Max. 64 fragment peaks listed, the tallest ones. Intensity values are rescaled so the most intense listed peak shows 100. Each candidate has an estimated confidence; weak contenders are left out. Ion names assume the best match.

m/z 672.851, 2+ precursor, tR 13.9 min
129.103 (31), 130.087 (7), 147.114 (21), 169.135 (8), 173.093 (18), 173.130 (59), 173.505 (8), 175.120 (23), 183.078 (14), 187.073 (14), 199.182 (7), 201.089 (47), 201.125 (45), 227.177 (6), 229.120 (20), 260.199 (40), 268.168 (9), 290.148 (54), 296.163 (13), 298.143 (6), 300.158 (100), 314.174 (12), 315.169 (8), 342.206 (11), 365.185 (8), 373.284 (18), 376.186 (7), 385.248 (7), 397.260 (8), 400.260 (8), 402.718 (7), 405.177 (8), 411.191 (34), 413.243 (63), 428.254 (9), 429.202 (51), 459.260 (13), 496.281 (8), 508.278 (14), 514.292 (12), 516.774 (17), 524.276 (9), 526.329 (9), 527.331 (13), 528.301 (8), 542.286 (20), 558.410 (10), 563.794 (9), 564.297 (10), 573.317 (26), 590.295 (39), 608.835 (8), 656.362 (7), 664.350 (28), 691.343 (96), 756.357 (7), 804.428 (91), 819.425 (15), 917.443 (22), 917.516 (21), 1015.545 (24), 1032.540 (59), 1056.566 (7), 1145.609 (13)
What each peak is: none
First choice: no reliable match
Neutral mass: 1343.687 Da

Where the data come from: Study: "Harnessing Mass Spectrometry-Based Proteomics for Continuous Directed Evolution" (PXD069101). Sampled organism(s): Saccharomyces cerevisiae. Recorded for this sample: method: nano C18 LC, Orbitrap Fusion DDA, label-free. The proteins had been digested by trypsin. Which fragmentation method? HCD.